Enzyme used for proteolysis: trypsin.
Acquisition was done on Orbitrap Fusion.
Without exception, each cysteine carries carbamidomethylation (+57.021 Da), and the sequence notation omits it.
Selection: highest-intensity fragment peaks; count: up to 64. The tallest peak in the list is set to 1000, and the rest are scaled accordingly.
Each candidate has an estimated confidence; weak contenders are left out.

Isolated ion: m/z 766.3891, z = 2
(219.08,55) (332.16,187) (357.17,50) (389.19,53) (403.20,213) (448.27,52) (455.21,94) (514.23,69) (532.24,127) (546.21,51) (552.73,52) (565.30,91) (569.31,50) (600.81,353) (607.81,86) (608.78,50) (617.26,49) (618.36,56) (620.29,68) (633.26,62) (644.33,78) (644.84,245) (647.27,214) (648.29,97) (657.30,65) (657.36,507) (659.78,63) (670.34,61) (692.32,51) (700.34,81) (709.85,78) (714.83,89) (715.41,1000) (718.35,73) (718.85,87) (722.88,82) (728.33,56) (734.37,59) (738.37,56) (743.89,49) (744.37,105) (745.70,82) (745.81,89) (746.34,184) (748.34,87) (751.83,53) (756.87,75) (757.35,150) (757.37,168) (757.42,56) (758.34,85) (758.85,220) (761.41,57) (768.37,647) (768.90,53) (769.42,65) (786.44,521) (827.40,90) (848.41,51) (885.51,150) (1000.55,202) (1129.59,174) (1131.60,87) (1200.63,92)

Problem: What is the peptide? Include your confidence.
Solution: SMLAEDVAPSRLDK (prob. 99%)

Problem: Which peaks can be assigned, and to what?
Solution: 219.08 [b2]; 332.16 [b3]; 403.20 [b4]; 514.23 [b5-H2O]; 532.24 [b5]; 565.30 [y10 2+]; 600.81 [y11 2+]; 618.36 [y5]; 647.27 [b6]; 657.36 [y12 2+]; 715.41 [y6]; 718.35 [a7]; 722.88 [y13 2+]; 728.33 [b7-H2O]; 746.34 [b7]; 769.42 [y7-NH3]; 786.44 [y7]; 885.51 [y8]; 1000.55 [y9]; 1129.59 [y10]; 1200.63 [y11]

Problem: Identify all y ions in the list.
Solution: y5, y6, y7, y8, y9, y10, y11, y12 and y13.

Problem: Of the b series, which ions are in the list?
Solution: b2, b3, b4, b5, b6 and b7.

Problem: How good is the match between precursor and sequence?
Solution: The m/z should be 766.3929 in theory, so the error is -4.9 ppm.